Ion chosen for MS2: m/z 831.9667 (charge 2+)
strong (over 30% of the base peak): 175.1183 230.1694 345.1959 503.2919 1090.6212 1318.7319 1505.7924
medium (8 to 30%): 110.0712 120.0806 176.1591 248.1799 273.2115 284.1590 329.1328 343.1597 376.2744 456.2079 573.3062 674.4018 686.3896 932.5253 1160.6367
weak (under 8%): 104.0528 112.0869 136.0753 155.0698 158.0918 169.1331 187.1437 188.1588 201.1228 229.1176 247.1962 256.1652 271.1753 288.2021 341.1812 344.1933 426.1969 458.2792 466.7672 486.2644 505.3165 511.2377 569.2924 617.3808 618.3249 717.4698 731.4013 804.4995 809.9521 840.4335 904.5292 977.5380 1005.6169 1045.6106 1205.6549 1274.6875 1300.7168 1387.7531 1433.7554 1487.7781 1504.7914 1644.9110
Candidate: [TMT6plex]-N[Deamidated]LDIFVLDNTLR (prob. 0.99)
Modified residues: a TMT 6/10/11-plex tag on the N-terminus and deamidation on N1
Monoisotopic mass: 1661.9191 Da
Error: -0.2 ppm
Explained intensity: 64%
Cleavages seen: 10 of 11
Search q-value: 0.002
Assigned peaks: imm(R-NH3) (112.0869), imm(F) (120.0806), y1-NH3 (158.0918), y1 (175.1183), int LD-CO (201.1228), int LD (229.1176), cleaved tag (230.1694), y2-NH3 (271.1753), y2 (288.2021), int LDN (343.1597), b1 (345.1959), b2 (458.2792), y4-NH3 (486.2644), y4 (503.2919), b3 (573.3062), b4 (686.3896), y6 (731.4013), a6 (904.5292), b6 (932.5253), y8 (977.5380), b7 (1045.6106), y9 (1090.6212), b8 (1160.6367), y10 (1205.6549), b9 (1274.6875), y11-H2O (1300.7168), y11 (1318.7319)

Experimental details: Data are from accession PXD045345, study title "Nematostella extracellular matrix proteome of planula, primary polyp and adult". The sample originates from Nematostella vectensis. Peptides were produced with trypsin as the protease. Acquisition instrument: Q Exactive.